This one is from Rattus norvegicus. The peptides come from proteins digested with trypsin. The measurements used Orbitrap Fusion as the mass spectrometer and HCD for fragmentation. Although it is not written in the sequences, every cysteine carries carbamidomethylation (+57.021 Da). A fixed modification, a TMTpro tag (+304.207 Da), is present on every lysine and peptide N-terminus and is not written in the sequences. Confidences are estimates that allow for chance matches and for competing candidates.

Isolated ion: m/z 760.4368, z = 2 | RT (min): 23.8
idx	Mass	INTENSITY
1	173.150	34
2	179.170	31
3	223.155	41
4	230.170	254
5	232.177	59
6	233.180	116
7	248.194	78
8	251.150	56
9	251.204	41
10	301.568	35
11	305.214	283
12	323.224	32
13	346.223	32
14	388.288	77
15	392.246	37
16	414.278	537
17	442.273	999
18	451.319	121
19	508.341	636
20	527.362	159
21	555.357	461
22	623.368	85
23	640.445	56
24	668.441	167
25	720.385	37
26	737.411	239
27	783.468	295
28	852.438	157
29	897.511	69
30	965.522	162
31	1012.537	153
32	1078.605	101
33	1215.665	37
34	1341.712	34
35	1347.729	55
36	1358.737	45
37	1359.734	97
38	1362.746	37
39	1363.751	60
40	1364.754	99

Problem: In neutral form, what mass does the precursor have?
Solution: 1518.859 Da [(m/z − 1.00728) × 2].

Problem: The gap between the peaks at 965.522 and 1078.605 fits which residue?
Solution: The two peaks differ by 113.083; this matches leucine or isoleucine (L/I), residue mass 113.084.

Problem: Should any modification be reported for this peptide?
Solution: No reportable modification.

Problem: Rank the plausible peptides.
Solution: HLLDNDGK - near certain, 99%

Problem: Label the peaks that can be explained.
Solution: 305.21 -> tag ion, 414.28 -> a(1), 442.27 -> b(1), 451.32 -> y(1), 508.34 -> y(2), 527.36 -> a(2), 555.36 -> b(2), 623.37 -> y(3), 640.45 -> a(3), 668.44 -> b(3), 720.39 -> y(4)-NH3, 737.41 -> y(4), 783.47 -> b(4), 852.44 -> y(5), 897.51 -> b(5), 965.52 -> y(6), 1012.54 -> b(6), 1078.61 -> y(7)

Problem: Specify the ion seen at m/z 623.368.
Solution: m/z 623.368, ion y(3), the last 3 residues (DGK), charge 1+.

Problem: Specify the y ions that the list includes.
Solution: y1, y2, y3, y4, y5, y6 and y7.